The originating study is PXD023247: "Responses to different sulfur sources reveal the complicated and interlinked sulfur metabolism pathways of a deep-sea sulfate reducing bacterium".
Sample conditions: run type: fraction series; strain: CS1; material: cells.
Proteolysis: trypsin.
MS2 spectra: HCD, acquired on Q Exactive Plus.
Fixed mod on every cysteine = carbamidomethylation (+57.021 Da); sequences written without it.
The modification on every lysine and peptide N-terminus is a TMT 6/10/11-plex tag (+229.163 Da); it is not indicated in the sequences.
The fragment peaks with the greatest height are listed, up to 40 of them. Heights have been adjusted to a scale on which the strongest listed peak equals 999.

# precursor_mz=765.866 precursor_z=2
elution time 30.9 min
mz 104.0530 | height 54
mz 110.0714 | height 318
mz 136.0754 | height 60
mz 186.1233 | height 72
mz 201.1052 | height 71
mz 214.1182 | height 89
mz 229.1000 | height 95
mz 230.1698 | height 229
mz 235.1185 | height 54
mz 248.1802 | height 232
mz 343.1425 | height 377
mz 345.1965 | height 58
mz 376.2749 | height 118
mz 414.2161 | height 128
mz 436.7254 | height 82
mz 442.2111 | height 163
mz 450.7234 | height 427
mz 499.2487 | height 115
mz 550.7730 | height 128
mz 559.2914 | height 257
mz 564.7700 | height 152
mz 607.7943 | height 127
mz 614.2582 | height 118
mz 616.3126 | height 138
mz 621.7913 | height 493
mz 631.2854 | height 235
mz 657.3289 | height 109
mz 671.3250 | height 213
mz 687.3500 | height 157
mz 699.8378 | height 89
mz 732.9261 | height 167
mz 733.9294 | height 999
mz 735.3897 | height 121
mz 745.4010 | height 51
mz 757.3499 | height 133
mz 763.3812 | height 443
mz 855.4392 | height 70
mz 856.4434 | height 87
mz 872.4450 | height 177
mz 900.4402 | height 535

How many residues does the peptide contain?
Residue count: 12.

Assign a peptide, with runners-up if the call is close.
DVDGFHPMNVGN, probability 99%

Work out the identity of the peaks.
* 631.2854 = y6
* 345.1965 = b1
* 559.2914 = b3
* 616.3126 = b4
* 763.3812 = b5
* 900.4402 = b6
* 450.7234 = b6²⁺
* 499.2487 = b7²⁺
* 564.7700 = b8²⁺
* 621.7913 = b9²⁺
* 671.3250 = b10²⁺
* 699.8378 = b11²⁺
* 614.2582 = y6-NH3
* 735.3897 = a5
* 872.4450 = a6
* 757.3499 = prec-NH3²⁺
* 186.1233 = NV-CO internal
* 201.1052 = PM-CO internal
* 214.1182 = NV internal
* 229.1000 = PM internal
* 235.1185 = HP internal
* 343.1425 = PMN internal
* 442.2111 = PMNV internal
* 104.0530 = imm M
* 110.0714 = imm H
* 230.1698 = intact tag